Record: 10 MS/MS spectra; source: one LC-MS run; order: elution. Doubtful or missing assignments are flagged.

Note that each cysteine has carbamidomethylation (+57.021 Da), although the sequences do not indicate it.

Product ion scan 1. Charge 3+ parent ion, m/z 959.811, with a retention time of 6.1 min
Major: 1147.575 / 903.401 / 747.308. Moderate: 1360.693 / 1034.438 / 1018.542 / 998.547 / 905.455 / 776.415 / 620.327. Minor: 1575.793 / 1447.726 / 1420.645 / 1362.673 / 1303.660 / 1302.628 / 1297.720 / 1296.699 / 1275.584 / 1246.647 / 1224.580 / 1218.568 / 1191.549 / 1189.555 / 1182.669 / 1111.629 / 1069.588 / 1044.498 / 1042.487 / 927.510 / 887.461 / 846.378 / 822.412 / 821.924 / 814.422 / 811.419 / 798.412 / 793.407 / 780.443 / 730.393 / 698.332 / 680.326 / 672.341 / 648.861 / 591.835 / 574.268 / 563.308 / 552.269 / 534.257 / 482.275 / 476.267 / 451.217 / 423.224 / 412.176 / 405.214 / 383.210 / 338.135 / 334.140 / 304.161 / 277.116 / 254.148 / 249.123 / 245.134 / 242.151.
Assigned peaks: 476.267 = y4; 563.308 = y5 +S; 620.327 = y6 +G; 776.415 = y8 +GV; 905.455 = y9 +E; 1018.542 = y10 +I; 1147.575 = y11 +E; 1246.647 = y12 +V; 1303.660 = y13 +G; 1360.693 = y14 +G; 1447.726 = y15 +S; 1575.793 = y16 +Q; 698.332 = b6; 811.419 = b7 +L; 1042.487 = b9 +CA; 1189.555 = b10 +F; 1302.628 = b11 +L; 887.461 = y9-18; 672.341 = y14-17^2+; 338.135 = b3-18; 451.217 = b4-18; 552.269 = b5-18; 680.326 = b6-18; 793.407 = b7-18; 242.151 = int(QL)
First choice: EPEITQLCAFLQSGGVEIEGVGSSELK (prob. 0.99)
Mods: only the fixed ones; Bond coverage: 16 of 26; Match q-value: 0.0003

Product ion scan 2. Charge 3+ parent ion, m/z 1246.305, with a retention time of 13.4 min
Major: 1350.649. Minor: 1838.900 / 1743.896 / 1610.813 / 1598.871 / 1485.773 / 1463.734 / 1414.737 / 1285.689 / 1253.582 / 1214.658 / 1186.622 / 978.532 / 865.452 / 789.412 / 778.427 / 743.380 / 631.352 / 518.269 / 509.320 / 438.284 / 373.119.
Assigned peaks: 518.269 = y5; 631.352 = y6 +L; 778.427 = y7 +F; 865.452 = y8 +S; 978.532 = y9 +L; 1253.582 = y11 +CD; 1350.649 = y12 +P; 1463.734 = y13 +L; 1610.813 = y14 +F; 1838.900 = y16 +EV; 509.320 = b5; 1186.622 = b11; 1285.689 = b12 +V; 1485.773 = b14 +AE; 373.119 = int(PCD); 438.284 = int(PALR)
First choice: APALRPTQTSYVAEIGSGVEVFLPCDLSFLGQASR (prob. 0.90)
Mods: only the fixed ones; Bond coverage: 14 of 34; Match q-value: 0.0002

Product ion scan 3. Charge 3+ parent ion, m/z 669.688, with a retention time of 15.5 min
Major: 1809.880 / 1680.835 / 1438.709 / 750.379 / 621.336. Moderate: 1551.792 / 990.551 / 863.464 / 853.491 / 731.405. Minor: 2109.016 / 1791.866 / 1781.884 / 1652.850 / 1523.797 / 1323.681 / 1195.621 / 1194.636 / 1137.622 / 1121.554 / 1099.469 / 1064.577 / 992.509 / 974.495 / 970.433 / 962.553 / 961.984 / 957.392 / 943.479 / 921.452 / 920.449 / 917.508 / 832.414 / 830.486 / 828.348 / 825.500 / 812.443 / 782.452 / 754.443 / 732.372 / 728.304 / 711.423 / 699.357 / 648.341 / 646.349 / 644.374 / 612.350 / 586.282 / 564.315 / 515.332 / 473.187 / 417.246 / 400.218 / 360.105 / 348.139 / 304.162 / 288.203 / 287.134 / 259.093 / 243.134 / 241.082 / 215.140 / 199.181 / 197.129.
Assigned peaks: 288.203 = y2 +IR; 515.332 = y4 +NL; 644.374 = y5 +E; 731.405 = y6 +S; 830.486 = y7 +V; 917.508 = y8 +S; 1064.577 = y9 +F; 1195.621 = y10 +M; 586.282 = b5; 699.357 = b6 +L; 812.443 = b7 +I; 943.479 = b8 +M; 646.349 = y11-17^2+; 199.181 = a2
First choice: ILDEDLIMFSVSENLIR (prob. 0.90)
Mods: none; Bond coverage: 10 of 16; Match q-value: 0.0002
Probably mixed in: IRDNIVAAHFGEDLEEIEGFLER (4+), giving 304.162 = y2; 417.246 = y3; 564.315 = y4; 612.350 = b5; 621.336 = y5; 750.379 = y6; 782.452 = b7; 853.491 = b8; 863.464 = y7; 990.551 = b9; 992.509 = y8; 1121.554 = y9; 1137.622 = b10; 1194.636 = b11; 1323.681 = b12; 1438.709 = b13; 1551.792 = b14; 1680.835 = b15; 1809.880 = b16

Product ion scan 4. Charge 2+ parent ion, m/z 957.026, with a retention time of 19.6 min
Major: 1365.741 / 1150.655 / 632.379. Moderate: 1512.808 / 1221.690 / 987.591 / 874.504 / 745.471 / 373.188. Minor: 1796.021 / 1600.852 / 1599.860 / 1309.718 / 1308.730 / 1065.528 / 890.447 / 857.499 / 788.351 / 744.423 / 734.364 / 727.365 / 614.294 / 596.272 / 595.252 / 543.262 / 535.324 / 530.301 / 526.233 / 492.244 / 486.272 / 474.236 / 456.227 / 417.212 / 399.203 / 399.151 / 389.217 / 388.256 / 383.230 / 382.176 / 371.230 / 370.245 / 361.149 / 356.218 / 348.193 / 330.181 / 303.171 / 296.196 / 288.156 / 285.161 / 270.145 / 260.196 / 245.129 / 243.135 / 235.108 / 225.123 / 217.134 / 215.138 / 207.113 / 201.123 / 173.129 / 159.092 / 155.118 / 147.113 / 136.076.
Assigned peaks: 147.113 = y1 +K; 260.196 = y2 +I; 388.256 = y3 +Q; 535.324 = y4 +F; 632.379 = y5 +P; 745.471 = y6 +L; 874.504 = y7 +E; 987.591 = y8 +I; 1150.655 = y9 +Y; 1221.690 = y10 +A; 1308.730 = y11 +S; 1365.741 = y12 +G; 1512.808 = y13 +F; 1599.860 = y14 +S; 201.123 = b2 +LS; 370.245 = y3-18; 371.230 = y3-17; 296.196 = b3-18; 383.230 = b4-18; 530.301 = b5-18; 173.129 = a2; 207.113 = int(SF-28); 215.138 = int(IE-28); 217.134 = int(PF-28); 225.123 = int(IE-18); 235.108 = int(SF); 243.135 = int(IE); 245.129 = int(PF); 270.145 = int(SLS-18); 288.156 = int(SLS); 330.181 = int(LSF-18); 348.193 = int(LSF); 356.218 = int(IEL); 373.188 = int(PFQ); 389.217 = int(FQI); 486.272 = int(LPFQ); 136.076 = imm(Y); 1600.852 = y14 M+1
First choice: LSLSFGSAYIELPFQIK (prob. 0.99)
Mods: none; Bond coverage: 15 of 16; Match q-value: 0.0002

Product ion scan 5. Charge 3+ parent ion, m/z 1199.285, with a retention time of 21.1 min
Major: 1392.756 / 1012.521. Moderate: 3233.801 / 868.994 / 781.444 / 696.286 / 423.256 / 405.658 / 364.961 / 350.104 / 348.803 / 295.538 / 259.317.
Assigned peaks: 423.256 = y3 +LYK; 781.444 = y7; 1012.521 = y9 +CA; 1392.756 = y13
First choice: AEIM(ox)DLLSPIGGVYQAGTLSGNPLAVCAGLSTLYK (prob. 0.60)

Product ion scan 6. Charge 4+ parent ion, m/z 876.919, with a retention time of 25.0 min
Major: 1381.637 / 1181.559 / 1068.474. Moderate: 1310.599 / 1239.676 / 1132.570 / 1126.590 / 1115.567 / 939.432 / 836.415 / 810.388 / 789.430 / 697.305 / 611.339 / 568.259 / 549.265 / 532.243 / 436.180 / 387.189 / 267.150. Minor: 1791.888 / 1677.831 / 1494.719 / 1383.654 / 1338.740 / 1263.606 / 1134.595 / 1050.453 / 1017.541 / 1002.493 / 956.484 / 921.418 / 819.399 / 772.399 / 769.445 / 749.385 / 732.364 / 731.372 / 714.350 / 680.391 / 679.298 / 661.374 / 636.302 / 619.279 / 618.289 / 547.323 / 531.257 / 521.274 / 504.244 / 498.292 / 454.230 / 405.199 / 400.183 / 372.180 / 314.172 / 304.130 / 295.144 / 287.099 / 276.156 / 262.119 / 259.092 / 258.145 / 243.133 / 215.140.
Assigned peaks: 547.323 = y4; 661.374 = y5 +N; 789.430 = y6 +Q; 1017.541 = y8 +DI; 1132.570 = y9 +D; 1263.606 = y10 +M; 1677.831 = y14; 1181.559 = y19^2+; 295.144 = b2 +FF; 772.399 = y6-17; 267.150 = a2
First choice: FFNTAYVYHPYHWTPIGFMDDIQNWTLK (prob. 0.90)
Mods: none; Bond coverage: 9 of 27; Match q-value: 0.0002
Probably mixed in: SSFNISLSPSLLAEIEEIEYEEK (3+), giving 276.156 = y2; 405.199 = y3; 436.180 = b4; 549.265 = b5; 568.259 = y4; 636.302 = b6; 697.305 = y5; 749.385 = b7; 810.388 = y6; 836.415 = b8; 939.432 = y7; 1068.474 = y8; 1310.599 = y10; 1381.637 = y11; 1494.719 = y12; 1791.888 = y15

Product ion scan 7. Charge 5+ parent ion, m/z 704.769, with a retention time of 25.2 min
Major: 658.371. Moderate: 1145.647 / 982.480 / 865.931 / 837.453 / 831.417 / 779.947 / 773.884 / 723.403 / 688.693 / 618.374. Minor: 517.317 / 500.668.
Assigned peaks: 618.374 = y5; 1145.647 = y10; 658.371 = y12^2+ +GI; 831.417 = b15^2+; 865.931 = b16-18^2+
First choice: DSVALDHFLIEHGINSVDIEGIGKNDLMNLLK (prob. 0.60)

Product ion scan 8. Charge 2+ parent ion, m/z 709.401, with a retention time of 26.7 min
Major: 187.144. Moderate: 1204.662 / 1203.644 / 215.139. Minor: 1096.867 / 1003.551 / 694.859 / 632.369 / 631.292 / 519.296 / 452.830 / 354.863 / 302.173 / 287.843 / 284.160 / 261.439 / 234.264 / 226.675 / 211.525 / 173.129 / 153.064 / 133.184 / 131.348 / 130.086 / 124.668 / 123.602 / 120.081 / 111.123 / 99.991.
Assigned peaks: 519.296 = y4; 632.369 = y5 +I; 1003.551 = y8 +EEL; 1203.644 = y10 +SL; 215.139 = b2 +TL; 302.173 = b3 +S; 130.086 = y1-17; 284.160 = b3-18; 187.144 = a2
First choice: TLSLEELISWVK (prob. 0.90)
Mods: none; Bond coverage: 5 of 11; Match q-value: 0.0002

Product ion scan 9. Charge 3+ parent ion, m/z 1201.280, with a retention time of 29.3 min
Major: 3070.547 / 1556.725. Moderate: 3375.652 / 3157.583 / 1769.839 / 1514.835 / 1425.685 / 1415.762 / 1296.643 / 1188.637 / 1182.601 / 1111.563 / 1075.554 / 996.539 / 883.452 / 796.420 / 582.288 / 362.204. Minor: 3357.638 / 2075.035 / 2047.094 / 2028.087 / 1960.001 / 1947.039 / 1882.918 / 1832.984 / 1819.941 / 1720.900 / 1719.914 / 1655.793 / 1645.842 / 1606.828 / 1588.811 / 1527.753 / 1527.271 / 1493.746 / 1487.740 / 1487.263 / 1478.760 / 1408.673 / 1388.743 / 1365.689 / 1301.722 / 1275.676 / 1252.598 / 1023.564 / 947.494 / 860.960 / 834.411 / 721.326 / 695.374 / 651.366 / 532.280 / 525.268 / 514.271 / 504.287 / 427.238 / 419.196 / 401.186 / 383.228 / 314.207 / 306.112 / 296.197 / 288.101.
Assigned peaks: 362.204 = y4; 525.268 = y5 +Y; 582.288 = y6 +G; 695.374 = y7 +L; 796.420 = y8 +T; 883.452 = y9 +S; 996.539 = y10 +L; 1111.563 = y11 +D; 1182.601 = y12 +A; 1296.643 = y13 +N; 1425.685 = y14 +E; 1556.725 = y15 +M; 1655.793 = y16 +V; 1769.839 = y17 +N; 1882.918 = y18 +L; 1487.263 = y29^2+; 3070.547 = y30 +P; 3157.583 = y31 +S; 3375.652 = y33 +SM; 314.207 = b3 +IIS; 532.280 = b5 +MS; 1252.598 = b13; 1365.689 = b14 +L; 1478.760 = b15 +I; 1606.828 = b16 +Q; 1719.914 = b17 +I; 1832.984 = b18 +L; 1947.039 = b19 +N; 1023.564 = b20^2+ +V; 1527.271 = y30-17^2+; 3357.638 = y33-18; 296.197 = b3-18; 427.238 = b4-18; 514.271 = b5-18; 1588.811 = b16-18; 2028.087 = b20-18; 504.287 = a5; 288.101 = int(SMS-18); 306.112 = int(SMS); 419.196 = int(ISMS)
First choice: IISMSPPSSGGTHLIQILNVMENADLSTLGYGASK (prob. 0.99)
Mods: none; Bond coverage: 24 of 34; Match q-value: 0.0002

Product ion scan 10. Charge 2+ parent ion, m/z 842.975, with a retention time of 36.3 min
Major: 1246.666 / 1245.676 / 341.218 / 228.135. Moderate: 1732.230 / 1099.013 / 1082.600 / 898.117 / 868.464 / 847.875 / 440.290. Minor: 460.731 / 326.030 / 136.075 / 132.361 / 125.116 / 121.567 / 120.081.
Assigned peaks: 868.464 = y7; 1082.600 = y9 +TL; 1245.676 = y10 +Y; 228.135 = b2 +IN; 341.218 = b3 +L; 440.290 = b4 +V; 120.081 = imm(F); 136.075 = imm(Y)
First choice: INLVYTLFSAQFLR (prob. 0.90)
Mods: none; Bond coverage: 5 of 13; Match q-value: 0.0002

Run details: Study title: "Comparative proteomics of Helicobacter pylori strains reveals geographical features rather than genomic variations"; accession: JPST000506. Sample conditions: organism: Helicobacter pylori. The peptides come from proteins digested with trypsin.